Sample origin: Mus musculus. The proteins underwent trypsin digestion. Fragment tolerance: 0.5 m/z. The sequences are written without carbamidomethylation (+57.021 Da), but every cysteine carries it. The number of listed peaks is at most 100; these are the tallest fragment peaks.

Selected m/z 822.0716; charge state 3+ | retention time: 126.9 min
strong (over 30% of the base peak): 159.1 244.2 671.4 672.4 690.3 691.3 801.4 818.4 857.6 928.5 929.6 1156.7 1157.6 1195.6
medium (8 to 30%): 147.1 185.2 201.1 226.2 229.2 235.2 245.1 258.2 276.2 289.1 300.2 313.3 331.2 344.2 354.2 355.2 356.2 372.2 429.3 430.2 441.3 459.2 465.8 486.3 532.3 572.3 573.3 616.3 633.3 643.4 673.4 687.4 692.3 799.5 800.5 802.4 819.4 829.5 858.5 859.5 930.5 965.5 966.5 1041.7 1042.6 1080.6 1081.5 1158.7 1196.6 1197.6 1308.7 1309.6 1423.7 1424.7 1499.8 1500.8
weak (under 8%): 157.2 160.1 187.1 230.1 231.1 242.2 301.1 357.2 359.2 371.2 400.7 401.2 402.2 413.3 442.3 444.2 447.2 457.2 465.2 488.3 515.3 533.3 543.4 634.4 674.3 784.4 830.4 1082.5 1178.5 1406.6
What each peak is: 147.1 -> y1 +K, 244.2 -> y2 +P, 372.2 -> y3 +Q, 532.3 -> y4 +C, 633.3 -> y5 +T, 690.3 -> y6 +G, 818.4 -> y7 +Q, 965.5 -> y8 +F, 1080.6 -> y9 +D, 1195.6 -> y10 +D, 1308.7 -> y11 +L, 1423.7 -> y12 +D, 242.2 -> b2 +KL, 313.3 -> b3 +A, 157.2 -> b3(2+), 441.3 -> b5 +GA, 572.3 -> b6 +M, 671.4 -> b7 +V, 857.6 -> b8 +W, 429.3 -> b8(2+), 928.5 -> b9 +A, 1041.7 -> b10 +L, 1156.7 -> b11 +D, 1499.8 -> b14 +LDD, 226.2 -> y2-H2O, 355.2 -> y3-NH3, 515.3 -> y4-NH3, 616.3 -> y5-NH3, 800.5 -> y7-H2O, 801.4 -> y7-NH3, 1178.5 -> y10-NH3, 1406.6 -> y12-NH3, 413.3 -> a5, 643.4 -> a7, 829.5 -> a8, 159.1 -> W immonium, 442.3 -> b5 M+1, 533.3 -> y4 M+1, 573.3 -> b6 M+1, 634.4 -> y5 M+1, 691.3 -> y6 M+1, 802.4 -> y7-NH3 M+1, 819.4 -> y7 M+1, 858.5 -> b8 M+1, 929.6 -> b9 M+1, 966.5 -> y8 M+1, 1042.6 -> b10 M+1, 1157.6 -> b11 M+1, 1196.6 -> y10 M+1, 1309.6 -> y11 M+1, 1424.7 -> y12 M+1, 1500.8 -> b14 M+1
Top hit: KLAGAMVWALDLDDFQGTCQPK, probability 0.99
PTMs: only the fixed ones; Monoisotopic mass: 2463.1927 Da; Precursor mass error: +0.1 ppm; Bond coverage: 19 of 21; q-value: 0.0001; Source protein: Chitinase-3-like protein 1 (Chi3l1, Q61362); Organism: Mus musculus; Neutral mass: 2463.193 Da; Residues whose order the peaks leave open: K1-L2, G4-A5